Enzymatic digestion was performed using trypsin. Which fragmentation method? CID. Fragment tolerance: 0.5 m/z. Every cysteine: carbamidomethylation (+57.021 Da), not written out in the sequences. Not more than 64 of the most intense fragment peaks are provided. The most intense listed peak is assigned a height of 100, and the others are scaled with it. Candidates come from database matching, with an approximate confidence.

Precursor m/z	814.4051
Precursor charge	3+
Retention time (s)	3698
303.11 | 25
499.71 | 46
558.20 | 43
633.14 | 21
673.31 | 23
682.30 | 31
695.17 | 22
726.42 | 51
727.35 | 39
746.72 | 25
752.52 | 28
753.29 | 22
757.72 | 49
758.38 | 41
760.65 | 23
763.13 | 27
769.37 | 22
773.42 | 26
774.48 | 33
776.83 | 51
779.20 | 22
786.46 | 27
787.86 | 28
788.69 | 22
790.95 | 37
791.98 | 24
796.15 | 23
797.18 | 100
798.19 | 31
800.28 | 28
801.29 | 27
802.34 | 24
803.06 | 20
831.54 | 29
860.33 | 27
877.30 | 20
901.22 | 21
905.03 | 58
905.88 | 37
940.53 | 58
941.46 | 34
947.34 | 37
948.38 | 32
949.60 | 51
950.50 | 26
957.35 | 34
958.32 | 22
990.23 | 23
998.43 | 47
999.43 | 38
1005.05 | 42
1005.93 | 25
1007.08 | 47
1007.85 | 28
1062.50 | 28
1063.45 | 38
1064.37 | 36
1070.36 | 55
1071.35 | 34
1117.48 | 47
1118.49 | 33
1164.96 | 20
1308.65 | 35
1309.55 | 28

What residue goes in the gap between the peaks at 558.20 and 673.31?
For a gap of 115.11, the match is aspartate (D), with residue mass 115.03.

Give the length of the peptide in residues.
21 residues.

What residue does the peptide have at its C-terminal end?
R, that is, arginine.

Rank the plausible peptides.
LGFDEAFNYKEEPDLDAALKR (prob. 0.99)

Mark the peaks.
303.11,y(2)+
558.20,y(5)+
633.14,b(6)+
673.31,y(6)+
757.72,y(19)+++
769.37,y(7)-NH3+
774.48,y(13)++
776.83,y(20)+++
786.46,y(7)+
831.54,y(14)++
877.30,b(8)-NH3+
905.03,y(15)++
940.53,y(16)++
998.43,y(9)+
999.43,y(9)+ 13C
1005.05,y(17)++
1062.50,y(18)++
1070.36,b(19)++
1164.96,y(20)++

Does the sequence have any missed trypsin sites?
The count is 2, after K10 and K20.

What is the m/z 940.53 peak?
At m/z 940.53: y(16)++, corresponding to the last 16 residues (AFNYKEEPDLDAALKR), charge 2+.

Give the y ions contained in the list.
y2, y5, y6, y7, y9, y13, y14, y15, y16, y17, y18, y19 and y20.